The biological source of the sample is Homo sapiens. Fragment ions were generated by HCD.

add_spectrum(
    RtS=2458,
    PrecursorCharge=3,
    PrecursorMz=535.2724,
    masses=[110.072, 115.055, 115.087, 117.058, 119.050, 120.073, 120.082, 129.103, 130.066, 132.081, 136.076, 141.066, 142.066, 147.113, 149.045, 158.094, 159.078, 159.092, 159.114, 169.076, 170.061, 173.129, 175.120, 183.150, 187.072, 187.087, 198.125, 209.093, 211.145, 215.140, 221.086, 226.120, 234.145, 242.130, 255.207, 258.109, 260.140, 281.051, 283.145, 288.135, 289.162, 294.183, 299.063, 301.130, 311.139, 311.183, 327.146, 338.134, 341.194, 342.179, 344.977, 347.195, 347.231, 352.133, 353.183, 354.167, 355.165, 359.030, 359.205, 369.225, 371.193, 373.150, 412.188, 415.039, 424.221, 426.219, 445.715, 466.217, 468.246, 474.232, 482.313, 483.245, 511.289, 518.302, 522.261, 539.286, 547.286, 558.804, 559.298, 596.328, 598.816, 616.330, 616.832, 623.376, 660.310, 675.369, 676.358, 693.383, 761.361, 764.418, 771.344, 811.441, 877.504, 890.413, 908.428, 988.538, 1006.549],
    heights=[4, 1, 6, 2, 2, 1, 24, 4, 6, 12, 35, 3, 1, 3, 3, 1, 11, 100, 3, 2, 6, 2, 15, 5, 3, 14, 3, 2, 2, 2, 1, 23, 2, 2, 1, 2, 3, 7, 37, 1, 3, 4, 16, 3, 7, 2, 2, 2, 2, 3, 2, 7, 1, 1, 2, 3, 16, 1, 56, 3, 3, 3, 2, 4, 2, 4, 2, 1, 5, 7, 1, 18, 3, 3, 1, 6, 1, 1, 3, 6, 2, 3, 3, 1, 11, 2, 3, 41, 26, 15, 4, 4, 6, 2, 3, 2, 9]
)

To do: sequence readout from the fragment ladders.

From precursor m/z 535.2724 and charge 3+, the neutral mass comes to 1602.795 Da.

In the y series, reading runs from the C-terminus and begins at water plus a proton (19.018):
y1 175.120: +156.102 = R
y2 289.162: +114.042 = N
y3 426.219: +137.057 = H
y4 483.245: +57.026 = G
y5 596.328: +113.083 = L/I
y6 693.383: +97.055 = P
y7 764.418: +71.035 = A
y8 877.504: +113.086 = L/I
y9 1006.549: +129.045 = E
Subtracting the last y ion from MH+: 597.25 = a gap, left open

b series, N-terminal end first, starting from the mass of a proton (1.007):
b? 187.072: +186.065 = possibly W, or A + D, or E + G (order not shown)
b? 373.150: +186.078 = W

From b 373.150, y 1006.549 and the neutral mass: 225.11 = possibly P + Q (order not shown)

Partial sequence: [186.065]W[225.11]ELAPLGHNR. Any L could be I.

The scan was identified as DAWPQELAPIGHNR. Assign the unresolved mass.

The gap of 186.065 is DA, calculated 186.064.
The gap of 225.11 is PQ, calculated 225.111.
Its calculated mass is 1602.790 Da, and the precursor gives 1602.795.

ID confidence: 99%
Peak identities:
  175.12 y1
  289.16 y2
  426.22 y3
  483.25 y4
  596.33 y5
  693.38 y6
  347.20 y6 2+
  764.42 y7
  877.50 y8
  1006.55 y9
  616.33 y11 2+
  187.07 b2
  373.15 b3
  158.09 y1-NH3
  466.22 y4-NH3
  676.36 y6-NH3
  988.54 y9-H2O
  558.80 y10-H2O 2+
  559.30 y10-NH3 2+
  159.08 a2
  353.18 int. QEL-H2O
  355.17 int. PQE
  371.19 int. QEL
  468.25 int. PQEL
  539.29 int. PQELA
  110.07 immonium H
  159.09 immonium W
  616.83 y11 2+ M+1